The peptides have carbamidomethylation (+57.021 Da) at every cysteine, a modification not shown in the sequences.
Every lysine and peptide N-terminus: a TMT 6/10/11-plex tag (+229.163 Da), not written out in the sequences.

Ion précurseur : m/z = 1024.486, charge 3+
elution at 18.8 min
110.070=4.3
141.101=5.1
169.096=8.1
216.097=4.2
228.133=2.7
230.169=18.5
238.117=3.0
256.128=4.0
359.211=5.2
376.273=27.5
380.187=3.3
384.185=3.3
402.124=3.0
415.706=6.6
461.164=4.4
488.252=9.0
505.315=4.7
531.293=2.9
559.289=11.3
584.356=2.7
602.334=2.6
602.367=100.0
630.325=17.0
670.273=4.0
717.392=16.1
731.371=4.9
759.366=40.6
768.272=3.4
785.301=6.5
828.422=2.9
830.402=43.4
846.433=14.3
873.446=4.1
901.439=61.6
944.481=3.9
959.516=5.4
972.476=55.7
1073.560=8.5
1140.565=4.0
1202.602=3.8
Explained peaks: y1 +K 376.273, y2 +E 505.315, y3 +P 602.367, y4 +D 717.392, y5 +E 846.433, y6 +L 959.516, y7 +N 1073.560, y8 +E 1202.602, b1 +E 359.211, b2 +E 488.252, b3 +A 559.289, b4 +A 630.325, b5 +E 759.366, b6 +A 830.402, b7 +A 901.439, b8 +A 972.476, b10 +PA 1140.565, y3-H2O 584.356, y5-H2O 828.422, a3 531.293, a4 602.334, a5 731.371, a7 873.446, a8 944.481, AP-CO internal 141.101, AP internal 169.096, SQ internal 216.097, NL internal 228.133, PAS-H2O internal 238.117, PAS internal 256.128, PASQ internal 384.185, NGDD internal 402.124, tag ion 230.169
Matches:
- EEAAEAAAPASQNGDDLENLEDPEK | almost certain
Molecular formula: C122[13C]8H205N31[15N]2O52
Matched intensity: 94%
Backbone bonds with an ion: 17 of 24
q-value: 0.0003
Order not shown by the fragments: P9-A10, S11-L17

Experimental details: The sample was digested using trypsin. Fragmentation method: HCD.